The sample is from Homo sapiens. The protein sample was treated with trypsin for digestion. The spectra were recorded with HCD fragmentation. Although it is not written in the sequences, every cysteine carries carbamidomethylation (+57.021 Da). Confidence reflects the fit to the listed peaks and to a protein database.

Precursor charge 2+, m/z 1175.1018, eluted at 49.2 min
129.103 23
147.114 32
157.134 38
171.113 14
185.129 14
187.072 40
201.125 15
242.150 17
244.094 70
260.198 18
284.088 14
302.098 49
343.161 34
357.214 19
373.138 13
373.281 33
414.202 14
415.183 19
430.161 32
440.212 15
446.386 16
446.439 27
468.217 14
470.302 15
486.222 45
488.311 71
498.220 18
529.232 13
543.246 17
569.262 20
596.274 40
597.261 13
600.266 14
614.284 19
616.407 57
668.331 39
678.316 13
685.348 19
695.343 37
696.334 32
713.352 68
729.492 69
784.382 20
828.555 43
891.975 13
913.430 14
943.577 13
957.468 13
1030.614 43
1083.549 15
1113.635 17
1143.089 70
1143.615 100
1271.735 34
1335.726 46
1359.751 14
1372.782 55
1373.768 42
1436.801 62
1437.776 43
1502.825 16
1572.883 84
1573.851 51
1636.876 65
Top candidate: ALGEDQVAETSAM(+15.99)SDVLKDILK
How sure: almost certain, 99%
PTMs: oxidation on M13
Formula: C99H169N25O38S
Calculated mass: 2348.1781 Da
From protein: C2 domain-containing protein 2 (C2CD2, Q9Y426)
Location: 196-217
Species: Homo sapiens
Precursor neutral mass: 2348.189 Da
Residues whose order the peaks leave open: A1-L2, E4-D5, S11-M13
Peak identities:
  129.10 y1-18
  147.11 y1
  157.13 a2
  171.11 internal-LG
  185.13 b2
  187.07 internal-GE
  242.15 b3
  244.09 internal-DQ
  260.20 y2
  284.09 internal-GED-18
  302.10 internal-GED
  343.16 internal-DQV
  357.21 internal-LKD
  373.14 internal-EDQ
  373.28 y3
  414.20 internal-DQVA
  415.18 internal-LGED
  430.16 internal-GEDQ
  468.22 b5-18
  470.30 y4-18
  486.22 b5
  488.31 y4
  596.27 b6-18
  597.26 b6-17
  614.28 b6
  616.41 y5
  695.34 b7-18
  696.33 b7-17
  713.35 b7
  729.49 y6
  784.38 b8
  828.56 y7
  913.43 b9
  943.58 y8
  1030.61 y9
  1271.74 y12-64
  1335.73 y12
  1372.78 y13-64
  1436.80 y13
  1636.88 y15